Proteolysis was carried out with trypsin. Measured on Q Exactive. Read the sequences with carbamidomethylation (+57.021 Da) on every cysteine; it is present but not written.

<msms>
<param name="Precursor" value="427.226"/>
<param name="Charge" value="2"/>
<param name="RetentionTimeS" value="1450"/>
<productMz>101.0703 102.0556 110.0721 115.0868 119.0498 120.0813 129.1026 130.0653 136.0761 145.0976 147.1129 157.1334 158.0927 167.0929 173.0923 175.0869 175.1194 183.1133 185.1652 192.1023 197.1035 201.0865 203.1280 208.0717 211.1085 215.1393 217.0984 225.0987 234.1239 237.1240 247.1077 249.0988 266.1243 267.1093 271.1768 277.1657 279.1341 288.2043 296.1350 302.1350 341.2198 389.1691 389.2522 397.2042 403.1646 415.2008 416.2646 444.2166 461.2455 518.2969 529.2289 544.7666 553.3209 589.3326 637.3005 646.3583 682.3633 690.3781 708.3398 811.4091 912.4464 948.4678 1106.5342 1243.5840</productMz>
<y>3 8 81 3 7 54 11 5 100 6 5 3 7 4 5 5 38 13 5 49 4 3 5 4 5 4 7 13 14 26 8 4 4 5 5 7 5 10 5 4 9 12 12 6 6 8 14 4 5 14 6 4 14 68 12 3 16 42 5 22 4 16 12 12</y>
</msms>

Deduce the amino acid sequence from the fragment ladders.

In neutral form, the 2+ precursor at m/z 427.226 has a mass of 852.437 Da.

Beginning at water plus a proton (19.018), read the y ions from the C-terminus:
y1 175.1194: +156.1016 = R
y2 288.2043: +113.0849 = L/I
y3 389.2522: +101.0479 = T
y4 518.2969: +129.0447 = E
y5 589.3326: +71.0357 = A
y6 690.3781: +101.0455 = T
MH+ exceeds the last y ion by 163.07, corresponding to Y

The match is YTAETLR (calculated mass 852.434 Da). The steps do not tell L from I, so the letters chosen there are not shown by the ladders.

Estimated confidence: very strong
Fragment matches: 175.12 y1, 288.20 y2, 389.25 y3, 518.30 y4, 589.33 y5, 690.38 y6, 158.09 y1-NH3, 271.18 y2-NH3, 247.11 b2-H2O, 237.12 a2, 302.14 int(TAE), 102.06 immonium E, 136.08 immonium Y